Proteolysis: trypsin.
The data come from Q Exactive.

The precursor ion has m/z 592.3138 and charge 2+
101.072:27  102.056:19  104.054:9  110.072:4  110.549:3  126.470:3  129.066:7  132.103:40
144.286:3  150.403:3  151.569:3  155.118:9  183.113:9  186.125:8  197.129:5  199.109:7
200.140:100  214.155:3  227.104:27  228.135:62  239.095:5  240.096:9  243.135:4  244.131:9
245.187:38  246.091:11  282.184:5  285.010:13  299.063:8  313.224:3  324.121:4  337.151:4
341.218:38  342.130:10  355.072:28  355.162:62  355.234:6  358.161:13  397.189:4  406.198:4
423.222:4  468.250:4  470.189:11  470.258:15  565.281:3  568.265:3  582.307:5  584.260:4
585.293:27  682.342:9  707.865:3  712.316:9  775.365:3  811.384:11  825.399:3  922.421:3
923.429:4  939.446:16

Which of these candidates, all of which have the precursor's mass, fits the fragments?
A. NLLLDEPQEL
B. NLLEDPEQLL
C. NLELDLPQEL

Answer: B
Counting the matched b and y ions gives 3 for A, 9 for B and 4 for C.

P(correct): 99%
Fragment annotation: immonium Q (101.07); immonium E (102.06); y1 (132.10); internal-PE-CO (199.11); a2 (200.14); internal-PE (227.10); b2 (228.14); internal-LE (243.14); y2 (245.19); a3 (313.22); internal-EDP-H2O (324.12); internal-PEQ-H2O (337.15); b3 (341.22); internal-EDP (342.13); internal-PEQ (355.16); y3-H2O (355.23); internal-LED (358.16); internal-PEQL (468.25); internal-DPEQ (470.19); b4 (470.26); b5-NH3 (568.27); y5-NH3 (582.31); b5 (585.29); b6 (682.34); b7 (811.38); y7-H2O (825.40); b8-NH3 (922.42); b8 (939.45)